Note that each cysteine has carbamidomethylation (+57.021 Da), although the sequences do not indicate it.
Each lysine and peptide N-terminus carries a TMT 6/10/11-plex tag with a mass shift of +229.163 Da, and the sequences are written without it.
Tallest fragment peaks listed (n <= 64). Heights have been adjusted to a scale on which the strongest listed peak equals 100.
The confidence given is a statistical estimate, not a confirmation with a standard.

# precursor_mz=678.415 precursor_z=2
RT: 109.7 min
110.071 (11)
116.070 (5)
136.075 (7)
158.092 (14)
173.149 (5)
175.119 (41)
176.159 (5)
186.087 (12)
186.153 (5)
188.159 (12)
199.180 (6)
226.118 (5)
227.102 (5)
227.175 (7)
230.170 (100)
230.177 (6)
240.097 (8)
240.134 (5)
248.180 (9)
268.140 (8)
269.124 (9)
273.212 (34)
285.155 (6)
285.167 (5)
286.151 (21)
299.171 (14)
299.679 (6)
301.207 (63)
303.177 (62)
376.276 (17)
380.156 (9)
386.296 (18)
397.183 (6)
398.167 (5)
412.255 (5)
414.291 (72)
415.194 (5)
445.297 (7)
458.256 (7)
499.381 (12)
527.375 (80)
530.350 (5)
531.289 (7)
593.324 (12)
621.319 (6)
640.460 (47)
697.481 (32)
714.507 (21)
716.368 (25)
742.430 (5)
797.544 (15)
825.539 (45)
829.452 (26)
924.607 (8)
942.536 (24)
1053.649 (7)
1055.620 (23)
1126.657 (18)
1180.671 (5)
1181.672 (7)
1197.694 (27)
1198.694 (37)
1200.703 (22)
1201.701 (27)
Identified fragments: y1-NH3 = 158.092 | y1 = 175.119 | int(GQ) = 186.087 | int(LL-CO) = 199.180 | int(LL) = 227.175 | intact tag = 230.170 | a1 = 273.212 | int(GQV) = 285.155 | y2-H2O = 285.167 | y2-NH3 = 286.151 | int(LGQ) = 299.171 | b1 = 301.207 | y2 = 303.177 | a2 = 386.296 | int(LLGQ) = 412.255 | b2 = 414.291 | y3-NH3 = 415.194 | a3 = 499.381 | b3 = 527.375 | y4 = 531.289 | b4 = 640.460 | b5 = 697.481 | y6 = 716.368 | a6 = 797.544 | b6 = 825.539 | y7 = 829.452 | b7 = 924.607 | y8 = 942.536 | b8 = 1053.649 | y9 = 1055.620
Ranked matches:
- ALLLGQVEQR	confident, 99%
Monoisotopic mass: 1354.8135 Da; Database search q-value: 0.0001; Order not fixed by the main ion series: none

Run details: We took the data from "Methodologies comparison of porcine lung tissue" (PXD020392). The sample is from Sus scrofa domesticus. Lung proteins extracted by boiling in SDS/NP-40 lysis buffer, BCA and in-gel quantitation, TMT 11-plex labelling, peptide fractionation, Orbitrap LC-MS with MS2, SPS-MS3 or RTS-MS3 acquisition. Sample details: material: lung tissue; tmt mix: control and hydrogen sulfide inhalation lung samples; fraction: fraction 4. Digestion: trypsin. Spectra were acquired by HCD fragmentation; the instrument was Orbitrap Fusion Lumos.